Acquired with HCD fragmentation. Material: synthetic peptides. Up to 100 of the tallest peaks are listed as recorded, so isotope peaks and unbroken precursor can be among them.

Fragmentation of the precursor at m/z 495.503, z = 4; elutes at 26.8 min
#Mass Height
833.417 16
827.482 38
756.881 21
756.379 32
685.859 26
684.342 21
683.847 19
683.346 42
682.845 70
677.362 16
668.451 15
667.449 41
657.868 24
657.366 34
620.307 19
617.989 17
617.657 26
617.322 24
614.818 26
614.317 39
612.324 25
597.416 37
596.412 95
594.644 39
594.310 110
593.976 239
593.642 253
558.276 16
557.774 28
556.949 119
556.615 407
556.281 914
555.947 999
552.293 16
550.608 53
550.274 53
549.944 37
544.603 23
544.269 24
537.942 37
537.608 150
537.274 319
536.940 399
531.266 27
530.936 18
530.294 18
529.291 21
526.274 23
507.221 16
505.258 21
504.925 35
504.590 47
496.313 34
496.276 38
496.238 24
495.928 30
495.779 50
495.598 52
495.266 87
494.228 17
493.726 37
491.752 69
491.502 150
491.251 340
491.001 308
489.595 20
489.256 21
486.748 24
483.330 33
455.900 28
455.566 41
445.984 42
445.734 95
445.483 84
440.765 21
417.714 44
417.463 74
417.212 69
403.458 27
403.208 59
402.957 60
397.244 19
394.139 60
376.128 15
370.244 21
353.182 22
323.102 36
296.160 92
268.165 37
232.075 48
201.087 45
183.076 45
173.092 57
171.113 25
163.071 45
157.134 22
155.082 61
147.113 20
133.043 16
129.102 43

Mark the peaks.
y1-H2O = 129.10; Imm-C(cam) = 133.04; y1 = 147.11; int. GP = 155.08; int. LG = 171.11; a2 = 173.09; b2-H2O = 183.08; b2 = 201.09; int. AC(cam) = 232.08; int. LGP = 268.17; b3-H2O = 296.16; b4-H2O = 353.18; y15^4+ = 417.21; y15^4+ iso1 = 417.46; y15^4+ iso2 = 417.71; y16^4+ = 445.48; y16^4+ iso1 = 445.73; y16^4+ iso2 = 445.98; y12^3+ = 455.57; y12^3+ iso1 = 455.90; precursor-H2O^4+ = 491.00; precursor-NH3^4+ = 491.25; precursor-NH3^4+ iso1 = 491.50; precursor-NH3^4+ iso2 = 491.75; y9^2+ = 493.73; y9^2+ iso1 = 494.23; y13^3+ = 504.59; y13^3+ iso1 = 504.93; y13^3+ iso2 = 505.26; y4 = 526.27; b15^3+ = 530.94; b15^3+ iso1 = 531.27; y14^3+ = 536.94; y14^3+ iso1 = 537.27; y14^3+ iso2 = 537.61; y14^3+ iso3 = 537.94; y15^3+ = 555.95; y15^3+ iso1 = 556.28; y15^3+ iso2 = 556.62; y15^3+ iso3 = 556.95; y10^2+ = 557.77; y10^2+ iso1 = 558.28; y16^3+ = 593.64; y16^3+ iso1 = 593.98; y16^3+ iso2 = 594.31; y16^3+ iso3 = 594.64; y11^2+ = 614.32; y11^2+ iso1 = 614.82; y17^3+ = 617.32; y17^3+ iso1 = 617.66; y17^3+ iso2 = 617.99; y12^2+ = 682.85; y12^2+ iso1 = 683.35; y12^2+ iso2 = 683.85; y12^2+ iso3 = 684.34; y13^2+ = 756.38; y13^2+ iso1 = 756.88; y15^2+ = 833.42

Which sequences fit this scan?
EALGPFHLKAAC(cam)SAHQNK [99%]